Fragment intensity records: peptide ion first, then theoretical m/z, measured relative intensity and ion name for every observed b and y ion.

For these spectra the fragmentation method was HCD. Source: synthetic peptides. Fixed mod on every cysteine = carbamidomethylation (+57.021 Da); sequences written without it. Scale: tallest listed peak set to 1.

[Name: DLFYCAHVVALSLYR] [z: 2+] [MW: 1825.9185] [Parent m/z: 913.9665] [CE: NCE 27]
n | mass/charge | abundance | Ion
1 | 175.119 | 0.16 | y1+
2 | 229.118 | 0.30 | b2+
3 | 338.182 | 0.04 | y2+
4 | 376.187 | 0.57 | b3+
5 | 451.266 | 0.04 | y3+
6 | 529.311 | 0.12 | y9++
7 | 538.298 | 0.31 | y4+
8 | 539.250 | 0.11 | b4+
9 | 564.830 | 0.05 | y10++
10 | 644.845 | 0.46 | y11++
11 | 651.382 | 0.17 | y5+
12 | 699.281 | 0.11 | b5+
13 | 722.420 | 0.48 | y6+
14 | 726.377 | 1.00 | y12++
15 | 770.318 | 0.12 | b6+
16 | 799.911 | 0.99 | y13++
17 | 821.488 | 0.92 | y7+
18 | 856.453 | 0.54 | y14++
19 | 907.377 | 0.41 | b7+
20 | 920.556 | 0.61 | y8+
21 | 1006.445 | 0.57 | b8+
22 | 1057.615 | 0.88 | y9+
23 | 1105.514 | 0.32 | b9+
24 | 1128.652 | 0.60 | y10+
25 | 1176.551 | 0.15 | b10+
26 | 1288.683 | 0.67 | y11+
27 | 1289.635 | 0.25 | b11+
28 | 1451.746 | 0.34 | y12+

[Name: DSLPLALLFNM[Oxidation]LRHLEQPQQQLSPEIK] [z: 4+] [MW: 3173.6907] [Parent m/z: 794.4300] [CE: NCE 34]
n | mass/charge | abundance | Ion
1 | 147.113 | 0.69 | y1+
2 | 203.066 | 0.58 | b2+
3 | 260.197 | 0.72 | y2+
4 | 486.292 | 1.00 | y4+
5 | 526.287 | 0.15 | b5+
6 | 573.324 | 0.80 | y5+
7 | 584.322 | 0.81 | y10++
8 | 584.327 | 0.81 | b15+++
9 | 597.324 | 0.22 | b6+
10 | 686.408 | 0.71 | y6+
11 | 814.467 | 0.52 | y7+
12 | 915.995 | 0.26 | y15++
13 | 921.506 | 0.24 | y23+++
14 | 942.525 | 0.86 | y8+
15 | 953.857 | 0.73 | y24+++
16 | 1070.584 | 0.30 | y9+
17 | 1167.637 | 0.60 | y10+
18 | 1176.610 | 0.26 | y19++
19 | 1233.152 | 0.32 | y20++
20 | 1325.213 | 0.25 | y22++

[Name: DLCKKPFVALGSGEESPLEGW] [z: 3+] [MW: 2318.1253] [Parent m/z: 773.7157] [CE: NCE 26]
n | mass/charge | abundance | Ion
1 | 205.097 | 0.90 | y1+
2 | 229.118 | 0.08 | b2+
3 | 262.119 | 1.00 | y2+
4 | 391.161 | 0.18 | y3+
5 | 601.298 | 0.18 | y5+
6 | 688.330 | 0.10 | y6+
7 | 751.887 | 0.19 | b14++
8 | 816.409 | 0.11 | b15++
9 | 859.925 | 0.61 | b16++
10 | 908.451 | 0.10 | b17++
11 | 964.993 | 0.36 | b18++
12 | 965.999 | 0.14 | y18++
13 | 1029.514 | 0.76 | b19++
14 | 1058.025 | 0.49 | b20++

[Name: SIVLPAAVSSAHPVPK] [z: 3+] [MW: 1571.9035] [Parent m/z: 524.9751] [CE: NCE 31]
n | mass/charge | abundance | Ion
1 | 147.113 | 0.07 | y1+
2 | 201.123 | 0.34 | b2+
3 | 244.166 | 0.26 | y2+
4 | 300.192 | 0.19 | b3+
5 | 413.276 | 0.02 | b4+
6 | 440.287 | 0.09 | y4+
7 | 461.261 | 0.03 | y9++
8 | 496.780 | 0.06 | y10++
9 | 532.298 | 0.05 | y11++
10 | 577.346 | 0.03 | y5+
11 | 580.825 | 1.00 | y12++
12 | 637.367 | 0.09 | y13++
13 | 648.383 | 0.02 | y6+
14 | 686.901 | 0.04 | y14++
15 | 735.415 | 0.05 | y7+
16 | 822.447 | 0.21 | y8+
17 | 921.515 | 0.08 | y9+
18 | 992.552 | 0.08 | y10+
19 | 1063.589 | 0.05 | y11+
20 | 1160.642 | 0.09 | y12+

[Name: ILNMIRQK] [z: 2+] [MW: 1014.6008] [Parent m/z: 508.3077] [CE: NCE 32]
n | mass/charge | abundance | Ion
1 | 147.113 | 0.42 | y1+
2 | 227.175 | 0.64 | b2+
3 | 341.218 | 0.11 | b3+
4 | 395.224 | 0.20 | y6++
5 | 431.272 | 0.15 | y3+
6 | 451.766 | 0.46 | y7++
7 | 472.259 | 0.07 | b4+
8 | 544.357 | 0.13 | y4+
9 | 675.397 | 0.21 | y5+
10 | 789.440 | 1.00 | y6+
11 | 902.524 | 0.24 | y7+

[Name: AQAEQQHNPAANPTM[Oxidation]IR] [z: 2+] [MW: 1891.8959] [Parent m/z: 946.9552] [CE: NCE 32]
n | mass/charge | abundance | Ion
1 | 175.119 | 0.12 | y1+
2 | 200.103 | 0.11 | b2+
3 | 271.140 | 0.10 | b3+
4 | 400.183 | 0.09 | b4+
5 | 528.241 | 0.12 | b5+
6 | 633.339 | 0.28 | y5+
7 | 747.382 | 0.09 | y6+
8 | 793.359 | 0.30 | b7+
9 | 907.402 | 0.65 | b8+
10 | 986.509 | 1.00 | y9+
11 | 1100.552 | 0.30 | y10+
12 | 1146.529 | 0.09 | b11+
13 | 1237.611 | 0.28 | y11+

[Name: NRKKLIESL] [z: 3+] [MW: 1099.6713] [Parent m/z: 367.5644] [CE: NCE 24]
n | mass/charge | abundance | Ion
1 | 132.102 | 0.28 | y1+
2 | 219.134 | 0.11 | y2+
3 | 264.174 | 0.01 | b4++
4 | 271.151 | 0.01 | b2+
5 | 320.716 | 0.02 | b5++
6 | 377.258 | 0.11 | b6++
7 | 399.246 | 0.02 | b3+
8 | 441.780 | 0.25 | b7++
9 | 485.296 | 1.00 | b8++
10 | 527.341 | 0.02 | b4+
11 | 640.425 | 0.02 | b5+
12 | 753.509 | 0.01 | b6+

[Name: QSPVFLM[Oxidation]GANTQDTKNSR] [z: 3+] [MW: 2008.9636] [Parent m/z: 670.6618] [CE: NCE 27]
n | mass/charge | abundance | Ion
1 | 216.098 | 0.25 | b2+
2 | 262.151 | 0.02 | y2+
3 | 303.172 | 0.06 | y5++
4 | 376.194 | 0.06 | y3+
5 | 412.219 | 0.02 | b4+
6 | 424.715 | 0.03 | y7++
7 | 475.239 | 0.05 | y8++
8 | 532.260 | 0.06 | y9++
9 | 559.287 | 0.04 | b5+
10 | 567.779 | 0.04 | y10++
11 | 596.289 | 0.43 | y11++
12 | 605.337 | 0.09 | y5+
13 | 669.807 | 0.76 | y12++
14 | 720.363 | 0.11 | y6+
15 | 726.349 | 0.76 | y13++
16 | 799.883 | 0.78 | y14++
17 | 848.422 | 0.06 | y7+
18 | 849.417 | 0.15 | y15++
19 | 897.944 | 1.00 | y16++
20 | 941.460 | 0.07 | y17++
21 | 949.470 | 0.05 | y8+
22 | 1063.513 | 0.06 | y9+
23 | 1134.550 | 0.02 | y10+
24 | 1191.571 | 0.07 | y11+

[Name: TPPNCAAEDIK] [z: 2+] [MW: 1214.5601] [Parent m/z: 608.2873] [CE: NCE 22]
n | mass/charge | abundance | Ion
1 | 147.113 | 0.08 | y1+
2 | 199.108 | 0.56 | b2+
3 | 260.197 | 0.42 | y2+
4 | 296.160 | 0.03 | b3+
5 | 375.224 | 0.04 | y3+
6 | 410.203 | 0.02 | b4+
7 | 504.266 | 0.02 | y4+
8 | 509.237 | 1.00 | y9++
9 | 557.763 | 0.99 | y10++
10 | 570.234 | 0.02 | b5+
11 | 575.304 | 0.03 | y5+
12 | 641.271 | 0.02 | b6+
13 | 646.341 | 0.04 | y6+
14 | 712.308 | 0.02 | b7+
15 | 806.371 | 0.04 | y7+
16 | 841.351 | 0.03 | b8+
17 | 920.414 | 0.05 | y8+
18 | 956.378 | 0.25 | b9+
19 | 1017.467 | 0.82 | y9+
20 | 1069.462 | 0.04 | b10+
21 | 1114.520 | 0.01 | y10+

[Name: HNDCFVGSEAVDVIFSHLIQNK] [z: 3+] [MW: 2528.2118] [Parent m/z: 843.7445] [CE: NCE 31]
n | mass/charge | abundance | Ion
1 | 147.113 | 0.45 | y1+
2 | 252.109 | 0.34 | b2+
3 | 261.156 | 0.38 | y2+
4 | 367.136 | 0.09 | b3+
5 | 376.724 | 0.16 | y6++
6 | 387.155 | 0.11 | b6++
7 | 389.214 | 0.23 | y3+
8 | 415.666 | 0.26 | b7++
9 | 420.240 | 0.20 | y7++
10 | 493.775 | 0.19 | y8++
11 | 502.298 | 0.44 | y4+
12 | 523.703 | 0.26 | b9++
13 | 527.167 | 0.20 | b4+
14 | 550.317 | 0.25 | y9++
15 | 559.222 | 0.64 | b10++
16 | 599.851 | 0.13 | y10++
17 | 608.756 | 0.20 | b11++
18 | 615.382 | 0.23 | y5+
19 | 674.235 | 0.48 | b5+
20 | 715.804 | 0.10 | b13++
21 | 752.441 | 0.38 | y6+
22 | 773.304 | 1.00 | b6+
23 | 830.325 | 0.30 | b7+
24 | 839.473 | 0.53 | y7+
25 | 917.357 | 0.17 | b8+
26 | 986.542 | 0.90 | y8+
27 | 1014.468 | 0.18 | b18++
28 | 1046.400 | 0.59 | b9+
29 | 1071.010 | 0.10 | b19++
30 | 1099.626 | 0.61 | y9+
31 | 1117.437 | 0.65 | b10+
32 | 1198.694 | 0.13 | y10+
33 | 1313.721 | 0.42 | y11+
34 | 1331.532 | 0.56 | b12+
35 | 1412.790 | 0.16 | y12+
36 | 1430.600 | 0.22 | b13+
37 | 1543.685 | 0.11 | b14+

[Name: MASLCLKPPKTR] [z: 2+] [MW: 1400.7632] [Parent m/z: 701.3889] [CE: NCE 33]
n | mass/charge | abundance | Ion
1 | 175.119 | 0.15 | y1+
2 | 203.085 | 0.10 | b2+
3 | 276.167 | 0.03 | y2+
4 | 290.117 | 0.15 | b3+
5 | 403.201 | 0.05 | b4+
6 | 404.262 | 0.03 | y3+
7 | 500.292 | 0.11 | y8++
8 | 501.314 | 0.06 | y4+
9 | 556.834 | 0.06 | y9++
10 | 563.232 | 0.04 | b5+
11 | 598.367 | 1.00 | y5+
12 | 600.350 | 0.14 | y10++
13 | 635.869 | 0.06 | y11++
14 | 676.316 | 0.03 | b6+
15 | 726.462 | 0.25 | y6+
16 | 804.411 | 0.02 | b7+
17 | 839.546 | 0.19 | y7+
18 | 901.463 | 0.02 | b8+
19 | 999.577 | 0.23 | y8+
20 | 1112.661 | 0.04 | y9+
21 | 1199.693 | 0.04 | y10+

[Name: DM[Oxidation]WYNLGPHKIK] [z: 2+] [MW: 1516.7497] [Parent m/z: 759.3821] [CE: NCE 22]
n | mass/charge | abundance | Ion
1 | 147.113 | 0.06 | y1+
2 | 260.197 | 0.32 | y2+
3 | 263.070 | 0.45 | b2+
4 | 388.292 | 0.10 | y3+
5 | 449.149 | 0.34 | b3+
6 | 622.404 | 0.11 | y5+
7 | 628.351 | 0.66 | y10++
8 | 679.425 | 0.61 | y6+
9 | 686.329 | 0.56 | b11++
10 | 701.869 | 1.00 | y11++
11 | 792.509 | 0.19 | y7+
12 | 839.339 | 0.10 | b6+
13 | 906.552 | 0.46 | y8+
14 | 1069.615 | 0.51 | y9+
15 | 1255.695 | 0.32 | y10+
16 | 1258.567 | 0.17 | b10+

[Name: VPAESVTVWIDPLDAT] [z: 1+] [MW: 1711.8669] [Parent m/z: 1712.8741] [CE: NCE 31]
n | mass/charge | abundance | Ion
1 | 397.208 | 0.42 | b4+
2 | 484.240 | 1.00 | b5+
3 | 516.266 | 0.57 | y5+
4 | 583.309 | 0.34 | b6+
5 | 631.293 | 0.33 | y6+
6 | 684.356 | 0.90 | b7+
7 | 783.425 | 0.58 | b8+
8 | 969.504 | 0.34 | b9+
9 | 1082.588 | 0.27 | b10+